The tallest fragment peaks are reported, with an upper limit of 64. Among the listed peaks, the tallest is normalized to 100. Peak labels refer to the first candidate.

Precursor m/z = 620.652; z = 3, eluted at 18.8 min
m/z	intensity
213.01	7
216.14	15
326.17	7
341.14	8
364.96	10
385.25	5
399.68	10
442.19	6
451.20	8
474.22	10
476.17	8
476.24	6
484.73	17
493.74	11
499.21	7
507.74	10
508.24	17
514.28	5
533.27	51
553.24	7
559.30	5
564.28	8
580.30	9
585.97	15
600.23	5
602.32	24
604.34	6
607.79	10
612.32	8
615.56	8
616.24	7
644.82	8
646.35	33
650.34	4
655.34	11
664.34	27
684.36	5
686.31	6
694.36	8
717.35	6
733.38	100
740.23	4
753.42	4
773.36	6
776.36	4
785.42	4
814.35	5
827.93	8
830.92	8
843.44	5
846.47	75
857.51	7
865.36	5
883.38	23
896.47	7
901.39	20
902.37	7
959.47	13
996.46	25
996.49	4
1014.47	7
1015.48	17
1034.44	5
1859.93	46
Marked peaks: 476.24 y4, 533.27 y5 +G, 646.35 y6 +L, 733.38 y7 +S, 846.47 y8 +I, 216.14 b2 +SK, 474.22 b4 +EE, 686.31 b6 +PD, 814.35 b7 +Q, 901.39 b8 +S, 451.20 b8++, 1014.47 b9 +I, 507.74 b9++, 564.28 b10++ +I, 607.79 b11++ +S, 664.34 b12++ +L, 883.38 b8-H2O, 442.19 b8-H2O++, 996.46 b9-H2O, 655.34 b12-H2O++, 1859.93 p, 341.14 internal PDQ
Putative IDs:
  SKEEPDQSIISLGNNTK | 0.99
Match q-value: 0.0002 | Precursor neutral mass: 1858.934 Da

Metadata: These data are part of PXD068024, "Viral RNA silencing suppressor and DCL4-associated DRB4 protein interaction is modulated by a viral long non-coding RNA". The sample under study is from Nicotiana benthamiana. Sample details: material: leaf; treatment: TurboID-EYFP-p14 (bait); extract: streptavidin enrichment of biotinylated proteins; dose: 200 µM biotin; time: 40 h post-infiltration plus 6 h biotin; method: timsTOF Pro 2, DDA. The sample was digested using trypsin.